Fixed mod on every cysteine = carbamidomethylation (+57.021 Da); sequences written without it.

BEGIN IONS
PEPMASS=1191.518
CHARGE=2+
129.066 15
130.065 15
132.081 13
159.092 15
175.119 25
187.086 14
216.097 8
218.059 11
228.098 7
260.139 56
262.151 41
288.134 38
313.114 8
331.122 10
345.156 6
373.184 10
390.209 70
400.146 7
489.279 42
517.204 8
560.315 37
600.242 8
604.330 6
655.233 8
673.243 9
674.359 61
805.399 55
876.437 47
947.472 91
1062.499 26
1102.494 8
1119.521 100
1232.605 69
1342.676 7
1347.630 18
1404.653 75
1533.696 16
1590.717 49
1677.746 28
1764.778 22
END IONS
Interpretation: TWGGTDSSGEGDLGDAAMNAVQSR - confident, 99%
Chemical formula: C95H148N30O40S | Theoretical neutral mass: 2381.0190 Da | Backbone bonds with an ion: 20 of 23
Matched peaks: W immonium (159.092); y1 (175.119); internal QS (216.097); a2 (260.139); y2 (262.151); b2 (288.134); internal GGTD (331.122); b3 (345.156); y3-NH3 (373.184); y3 (390.209); y4 (489.279); y5 (560.315); b6-H2O (600.242); y6 (674.359); y7 (805.399); y8 (876.437); y9 (947.472); y10 (1062.499); y11-NH3 (1102.494); y11 (1119.521); y12 (1232.605); y13 (1347.630); y14 (1404.653); y15 (1533.696); y16 (1590.717); y17 (1677.746); y18 (1764.778)

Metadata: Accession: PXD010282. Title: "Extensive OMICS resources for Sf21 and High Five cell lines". The study's record names Spodoptera frugiperda and Trichoplusia ni. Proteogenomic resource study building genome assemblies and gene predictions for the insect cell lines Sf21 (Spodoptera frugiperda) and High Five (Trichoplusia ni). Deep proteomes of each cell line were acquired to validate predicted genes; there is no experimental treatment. Conditions of this sample: strain: Sf21; material: cells; extract: tryptic peptides, high pH reversed-phase prefractionated; method: MaxQuant Andromeda peak list, HCD FTMS. Digestion of the proteins employed trypsin. Charge deconvolution was applied to those fragments whose charge was readable.